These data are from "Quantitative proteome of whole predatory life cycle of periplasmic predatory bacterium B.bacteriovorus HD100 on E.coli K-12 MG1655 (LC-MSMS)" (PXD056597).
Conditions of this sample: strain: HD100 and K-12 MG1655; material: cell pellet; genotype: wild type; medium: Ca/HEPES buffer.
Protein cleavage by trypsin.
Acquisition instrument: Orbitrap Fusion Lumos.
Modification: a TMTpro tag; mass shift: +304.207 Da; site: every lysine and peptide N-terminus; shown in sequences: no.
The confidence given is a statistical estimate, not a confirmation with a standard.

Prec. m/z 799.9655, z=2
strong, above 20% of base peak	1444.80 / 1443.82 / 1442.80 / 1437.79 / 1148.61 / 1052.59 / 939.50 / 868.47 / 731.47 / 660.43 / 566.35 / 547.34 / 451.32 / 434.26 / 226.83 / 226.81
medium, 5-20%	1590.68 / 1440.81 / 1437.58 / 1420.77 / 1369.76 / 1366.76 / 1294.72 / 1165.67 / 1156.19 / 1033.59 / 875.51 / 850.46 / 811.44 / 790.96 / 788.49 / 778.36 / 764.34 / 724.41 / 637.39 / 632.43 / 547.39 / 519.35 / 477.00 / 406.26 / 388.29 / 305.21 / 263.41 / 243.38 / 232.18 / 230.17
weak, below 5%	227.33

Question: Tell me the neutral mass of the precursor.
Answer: From (m/z − 1.00728) × 2 we get 1597.916 Da.

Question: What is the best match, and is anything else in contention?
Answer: EIIAGSSADK
Estimated confidence: very strong

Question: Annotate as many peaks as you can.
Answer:
434.26: b1
451.32: y1
547.34: b2
660.43: b3
868.47: y6
939.50: y7
731.47: b4
1052.59: y8
1148.61: b9
566.35: y2
1165.67: y9
305.21: whole tag
724.41: y4
788.49: b5
875.51: b6
811.44: y5
790.96: precursor-H2O^2
519.35: a2
406.26: a1
632.43: a3
1033.59: b8
637.39: y3
850.46: y6-H2O

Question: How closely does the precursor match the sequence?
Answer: The m/z calculates to 799.9659, so the error is -0.5 ppm.

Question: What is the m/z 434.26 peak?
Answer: Identity of m/z 434.26: b1 - the first residue (E), charge 1+.

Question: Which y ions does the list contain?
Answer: y1, y2, y3, y4, y5, y6, y7, y8 and y9.